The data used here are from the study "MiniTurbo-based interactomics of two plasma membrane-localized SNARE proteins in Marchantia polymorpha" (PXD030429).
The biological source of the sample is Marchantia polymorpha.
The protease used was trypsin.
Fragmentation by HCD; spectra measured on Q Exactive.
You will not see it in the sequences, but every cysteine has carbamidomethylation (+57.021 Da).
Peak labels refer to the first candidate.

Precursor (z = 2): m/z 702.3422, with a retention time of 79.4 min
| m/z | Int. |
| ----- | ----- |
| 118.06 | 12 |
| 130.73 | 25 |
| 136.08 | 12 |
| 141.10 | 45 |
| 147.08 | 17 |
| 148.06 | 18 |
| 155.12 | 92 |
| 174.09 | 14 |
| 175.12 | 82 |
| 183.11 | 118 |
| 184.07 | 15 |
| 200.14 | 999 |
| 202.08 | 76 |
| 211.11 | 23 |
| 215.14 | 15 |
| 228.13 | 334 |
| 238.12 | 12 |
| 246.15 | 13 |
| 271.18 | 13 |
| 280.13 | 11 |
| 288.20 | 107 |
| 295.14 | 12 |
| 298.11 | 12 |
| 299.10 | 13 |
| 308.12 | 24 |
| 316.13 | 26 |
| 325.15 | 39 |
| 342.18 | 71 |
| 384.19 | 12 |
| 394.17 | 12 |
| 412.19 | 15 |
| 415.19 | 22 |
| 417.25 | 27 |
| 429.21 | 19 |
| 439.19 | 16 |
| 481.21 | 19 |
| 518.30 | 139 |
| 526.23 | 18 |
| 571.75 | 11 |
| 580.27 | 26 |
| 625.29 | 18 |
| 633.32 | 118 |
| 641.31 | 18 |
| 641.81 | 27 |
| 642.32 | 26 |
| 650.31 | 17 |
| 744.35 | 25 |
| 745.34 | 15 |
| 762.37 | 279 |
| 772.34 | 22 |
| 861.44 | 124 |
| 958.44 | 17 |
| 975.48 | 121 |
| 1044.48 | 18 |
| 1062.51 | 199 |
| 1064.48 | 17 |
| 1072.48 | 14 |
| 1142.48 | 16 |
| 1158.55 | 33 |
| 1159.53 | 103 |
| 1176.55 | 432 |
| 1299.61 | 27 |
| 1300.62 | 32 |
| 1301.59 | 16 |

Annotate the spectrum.
a2 = 200.14, y10 = 1176.55, b2 = 228.13, y6 = 762.37, y9 = 1062.51, y4 = 518.30, y7 = 861.44, y8 = 975.48, y5 = 633.32, y2 = 288.20, y10-NH3 = 1159.53, y1 = 175.12, NS internal = 202.08, b3 = 342.18, b3-NH3 = 325.15, y10-H2O = 1158.55, y3 = 417.25, y10-NH3(2+) = 580.27, NSN internal = 316.13, b6 = 642.32, y6-H2O = 744.35, b2-NH3 = 211.11, NSNV internal = 415.19, b4 = 429.21, b6-NH3 = 625.29, b5-NH3 = 526.23, y6-NH3 = 745.34, NS-H2O internal = 184.07, b4-NH3 = 412.19, NS-CO internal = 174.09, y2-NH3 = 271.18, NSN-H2O internal = 298.11

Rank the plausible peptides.
  NINSNVEDTELR (very strong, 99%)

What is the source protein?
RRM domain-containing protein (AXG93_4324s1470, A0A176W012), residues 334 to 345.

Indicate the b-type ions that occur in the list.
b2, b3, b4 and b6.

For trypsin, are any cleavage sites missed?
No missed sites.